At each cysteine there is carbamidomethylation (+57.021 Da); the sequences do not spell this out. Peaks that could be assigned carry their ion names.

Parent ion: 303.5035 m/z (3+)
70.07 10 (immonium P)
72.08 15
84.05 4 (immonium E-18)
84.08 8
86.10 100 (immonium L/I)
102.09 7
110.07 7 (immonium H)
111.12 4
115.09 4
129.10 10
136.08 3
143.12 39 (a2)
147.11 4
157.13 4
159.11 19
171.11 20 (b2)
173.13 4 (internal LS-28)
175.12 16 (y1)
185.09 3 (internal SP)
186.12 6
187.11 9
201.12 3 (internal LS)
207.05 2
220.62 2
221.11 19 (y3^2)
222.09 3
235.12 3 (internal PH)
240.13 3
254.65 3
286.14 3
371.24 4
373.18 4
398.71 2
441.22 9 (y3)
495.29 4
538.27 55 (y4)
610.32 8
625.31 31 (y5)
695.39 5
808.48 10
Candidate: LGLSPHER
Estimated confidence: 0.98
PTMs: none
Chemical formula: C39H65N13O12
Monoisotopic mass: 907.4876 Da
Precursor mass error: +1.2 ppm
Explained intensity: 69%
Bonds covered: 5 of 7
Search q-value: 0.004
Taxon: Sordaria macrospora
Peptide ends: one end was not made by the enzyme
Order taken from the database: L1-G2, H6-E7

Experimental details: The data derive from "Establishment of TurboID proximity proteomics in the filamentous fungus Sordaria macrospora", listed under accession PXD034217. The sample was sourced from Sordaria macrospora. Sample conditions: material: mycelium; medium: Sordaria Westergaard's medium with 50 nM biotin and 40 mg/L arginine; time: 4 days growth; treatment: biotin boost 10 µM, 30 min; extract: biotin affinity purification (Strep-Tactin). Digested with trypsin. Spectra were acquired on Q Exactive HF. Fragments with a clear isotope pattern were recalculated as singly charged ions.